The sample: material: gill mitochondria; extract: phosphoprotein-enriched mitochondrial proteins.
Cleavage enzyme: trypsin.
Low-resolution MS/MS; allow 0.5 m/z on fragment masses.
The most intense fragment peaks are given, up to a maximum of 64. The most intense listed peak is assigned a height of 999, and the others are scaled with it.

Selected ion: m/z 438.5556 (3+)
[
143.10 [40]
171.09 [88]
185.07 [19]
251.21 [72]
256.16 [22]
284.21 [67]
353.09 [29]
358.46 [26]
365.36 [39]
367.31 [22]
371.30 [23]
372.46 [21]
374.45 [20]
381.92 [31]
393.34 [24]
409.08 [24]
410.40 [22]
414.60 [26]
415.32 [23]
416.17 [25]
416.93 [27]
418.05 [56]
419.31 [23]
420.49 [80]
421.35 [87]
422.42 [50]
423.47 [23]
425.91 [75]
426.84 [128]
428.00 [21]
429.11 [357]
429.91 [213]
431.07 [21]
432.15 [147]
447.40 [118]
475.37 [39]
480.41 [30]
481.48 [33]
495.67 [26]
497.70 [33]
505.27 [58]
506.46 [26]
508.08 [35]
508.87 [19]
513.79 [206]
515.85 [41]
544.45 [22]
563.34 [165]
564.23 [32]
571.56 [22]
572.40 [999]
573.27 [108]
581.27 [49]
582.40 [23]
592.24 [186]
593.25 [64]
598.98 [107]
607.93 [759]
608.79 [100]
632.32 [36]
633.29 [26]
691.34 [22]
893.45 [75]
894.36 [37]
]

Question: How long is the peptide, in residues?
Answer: 12 residues in total.

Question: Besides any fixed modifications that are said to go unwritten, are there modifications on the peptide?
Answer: No, none to report.

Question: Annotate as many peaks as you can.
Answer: [(581.27, "y5"), (893.45, "y8 +PSQ"), (447.40, "y8²⁺"), (515.85, "y9²⁺ +H"), (572.40, "y10²⁺ +L"), (607.93, "y11²⁺ +A"), (171.09, "b2 +VA"), (284.21, "b3 +L"), (421.35, "b4 +H"), (367.31, "b7²⁺ +PSQ"), (475.37, "b9²⁺ +TD"), (691.34, "y6-H2O"), (598.98, "y11-H2O²⁺"), (143.10, "a2"), (563.34, "y10-H2O²⁺ or y5-H2O"), (582.40, "y5 13C"), (894.36, "y8 13C")]

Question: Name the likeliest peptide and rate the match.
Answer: VALHPSQTDMSK (firm)

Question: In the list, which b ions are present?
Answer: b2, b3, b4, b7 and b9.